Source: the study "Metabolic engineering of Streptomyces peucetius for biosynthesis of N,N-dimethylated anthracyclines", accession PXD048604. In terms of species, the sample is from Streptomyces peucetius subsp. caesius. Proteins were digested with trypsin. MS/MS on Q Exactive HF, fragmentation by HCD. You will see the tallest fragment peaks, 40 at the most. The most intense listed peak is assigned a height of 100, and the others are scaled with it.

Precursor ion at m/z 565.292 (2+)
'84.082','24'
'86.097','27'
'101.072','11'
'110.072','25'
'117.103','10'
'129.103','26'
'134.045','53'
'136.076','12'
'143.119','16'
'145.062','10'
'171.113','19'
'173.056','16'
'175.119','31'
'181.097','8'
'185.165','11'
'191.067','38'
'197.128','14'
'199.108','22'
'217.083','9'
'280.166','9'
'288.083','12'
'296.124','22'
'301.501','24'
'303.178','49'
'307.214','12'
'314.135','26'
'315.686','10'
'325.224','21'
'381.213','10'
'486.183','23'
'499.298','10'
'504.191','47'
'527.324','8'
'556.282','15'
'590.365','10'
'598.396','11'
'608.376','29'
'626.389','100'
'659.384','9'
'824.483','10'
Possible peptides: {"KPVTTVPTDGD": "99%"}
Molecular formula: C48H80N12O19
Calculated mass: 1128.5663 Da
Matched intensity: 64%
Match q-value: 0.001
Measured neutral mass: 1128.569 Da
Specificity: one end was not made by the enzyme
Explained peaks: 626.389 [b6]; 134.045 [y1]; 504.191 [y5]; 191.067 [y2]; 608.376 [b6-H2O]; 314.135 [int. PTD]; 84.082 [K-NH3 immonium]; 486.183 [y5-H2O]; 296.124 [int. PTD-H2O]; 199.108 [int. PT]; 325.224 [b3]; 171.113 [int. PT-CO]; 173.056 [y2-H2O]; 556.282 [prec-H2O++]; 197.128 [int. PV]; 288.083 [y3-H2O]; 307.214 [b3-H2O]; 598.396 [a6]; 824.483 [b8]; 217.083 [int. TD]; 527.324 [b5]; 181.097 [int. PT-H2O]